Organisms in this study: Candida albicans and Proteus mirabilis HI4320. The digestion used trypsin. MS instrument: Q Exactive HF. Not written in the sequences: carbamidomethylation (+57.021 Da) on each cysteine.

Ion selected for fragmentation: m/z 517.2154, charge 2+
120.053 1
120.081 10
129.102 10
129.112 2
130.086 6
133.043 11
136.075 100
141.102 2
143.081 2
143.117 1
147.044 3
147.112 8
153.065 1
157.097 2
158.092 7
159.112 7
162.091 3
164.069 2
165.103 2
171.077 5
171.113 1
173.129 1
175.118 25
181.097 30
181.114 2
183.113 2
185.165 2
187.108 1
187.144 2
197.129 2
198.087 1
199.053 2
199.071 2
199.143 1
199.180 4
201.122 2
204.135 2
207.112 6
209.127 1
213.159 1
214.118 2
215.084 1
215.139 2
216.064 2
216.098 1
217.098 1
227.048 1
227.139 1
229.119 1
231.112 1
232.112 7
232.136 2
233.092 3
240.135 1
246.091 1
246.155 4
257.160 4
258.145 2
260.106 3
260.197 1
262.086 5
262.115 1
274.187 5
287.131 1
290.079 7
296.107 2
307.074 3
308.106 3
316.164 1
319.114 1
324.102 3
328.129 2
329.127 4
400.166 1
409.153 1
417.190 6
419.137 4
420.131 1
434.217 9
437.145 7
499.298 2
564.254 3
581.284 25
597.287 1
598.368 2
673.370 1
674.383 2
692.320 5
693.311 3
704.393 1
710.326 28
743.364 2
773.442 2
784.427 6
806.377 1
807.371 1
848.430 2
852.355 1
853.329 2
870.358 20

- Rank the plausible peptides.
  YCEFCVR
Probability correct: 0.99

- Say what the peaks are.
  136.075 (Y immonium); 710.326 (y5+); 581.284 (y4+); 175.118 (y1+); 870.358 (y6+); 133.043 (C(cam) immonium); 120.081 (F immonium); 434.217 (y3+); 437.145 (int. CEF); 232.112 (int. CV-CO); 290.079 (int. CE); 158.092 (y1-NH3+); 417.190 (y3-NH3+); 274.187 (y2+); 262.086 (int. CE-CO); 692.320 (y5-H2O+); 257.160 (y2-NH3+); 419.137 (int. CEF-H2O); 308.106 (int. FC); 324.102 (b2+); 260.106 (int. CV); 564.254 (y4-NH3+); 296.107 (a2+); 853.329 (y6-NH3+); 129.112 (R immonium); 852.355 (y6-H2O+)

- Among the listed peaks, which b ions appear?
  b2.

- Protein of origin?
  GAF domain-containing protein (PMI1014, B4ETI6, Proteus mirabilis), residues 159 to 165.